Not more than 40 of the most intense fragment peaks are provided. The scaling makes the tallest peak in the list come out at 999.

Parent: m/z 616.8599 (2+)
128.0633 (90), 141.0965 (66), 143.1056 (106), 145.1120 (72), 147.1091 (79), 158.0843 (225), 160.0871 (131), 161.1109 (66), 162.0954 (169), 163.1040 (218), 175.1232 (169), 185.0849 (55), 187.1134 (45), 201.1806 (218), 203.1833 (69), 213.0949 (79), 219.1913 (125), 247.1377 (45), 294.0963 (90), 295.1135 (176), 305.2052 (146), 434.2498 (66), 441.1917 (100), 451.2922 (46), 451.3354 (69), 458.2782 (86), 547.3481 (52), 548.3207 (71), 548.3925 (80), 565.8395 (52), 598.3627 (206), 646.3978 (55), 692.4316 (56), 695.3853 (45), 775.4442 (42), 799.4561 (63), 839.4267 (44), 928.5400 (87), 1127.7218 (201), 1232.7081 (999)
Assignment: (itraq8)-ELVEPVSR
Probability: 90%
Modified residues: an iTRAQ 8-plex tag on the N-terminus | Elemental formula: C47[13C]7H93N14[15N]O17 | Precursor error: -2.2 ppm | Bonds covered: 4 of 7 | From protein: Very long-chain specific acyl-CoA dehydrogenase, mitochondrial (ACADVL, P49748) | Residues: 104-111 | Observed mass: 1231.705 Da
Fragment ions: 1232.7081 [p] | 458.2782 [y4] | 434.2498 [b1] | 799.4561 [y7] | 646.3978 [b3] | 547.3481 [b2] | 775.4442 [b4]

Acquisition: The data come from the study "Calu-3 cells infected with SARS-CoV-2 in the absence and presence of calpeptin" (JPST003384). The sample derives from Homo sapiens. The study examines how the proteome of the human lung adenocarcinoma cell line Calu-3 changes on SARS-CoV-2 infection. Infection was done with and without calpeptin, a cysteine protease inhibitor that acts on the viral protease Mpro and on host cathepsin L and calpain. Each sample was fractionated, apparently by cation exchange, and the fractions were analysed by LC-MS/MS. Sample conditions: strain: Calu-3; material: cells. Digestion: trypsin. Source instrument: TripleTOF 5600.